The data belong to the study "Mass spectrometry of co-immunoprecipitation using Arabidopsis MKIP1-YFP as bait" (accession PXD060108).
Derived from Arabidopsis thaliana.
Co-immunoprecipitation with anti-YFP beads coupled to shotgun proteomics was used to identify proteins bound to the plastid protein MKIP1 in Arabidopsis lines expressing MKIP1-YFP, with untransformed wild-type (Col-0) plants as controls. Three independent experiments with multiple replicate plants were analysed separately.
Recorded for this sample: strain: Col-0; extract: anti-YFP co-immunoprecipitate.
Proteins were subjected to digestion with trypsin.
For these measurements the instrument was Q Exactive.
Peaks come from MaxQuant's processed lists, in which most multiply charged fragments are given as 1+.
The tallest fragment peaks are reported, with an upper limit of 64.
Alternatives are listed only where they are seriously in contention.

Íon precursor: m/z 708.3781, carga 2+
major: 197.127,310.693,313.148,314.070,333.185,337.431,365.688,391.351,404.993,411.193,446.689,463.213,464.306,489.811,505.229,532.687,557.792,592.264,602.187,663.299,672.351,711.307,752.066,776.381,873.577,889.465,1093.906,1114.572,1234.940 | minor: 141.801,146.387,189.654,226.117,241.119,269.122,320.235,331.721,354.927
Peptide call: LTSPQLLASGDGTR
Confidence in the match: 99%
Close rivals: -
Chemical formula: C59H102N18O22 | Calculated monoisotopic mass: 1414.7416 Da | Mass error: +0.0 ppm | Cleavages seen: 7 of 13 | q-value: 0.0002 | Precursor neutral mass: 1414.742 Da
Fragment annotation: [(333.185, "y3 +GTR"), (505.229, "y5 +GD"), (592.264, "y6 +S"), (663.299, "y7 +A"), (776.381, "y8 +L"), (889.465, "y9 +L"), (1114.572, "y11 +PQ"), (557.792, "y11^2"), (197.127, "b2-18"), (226.117, "PQ internal"), (313.148, "SPQ internal")]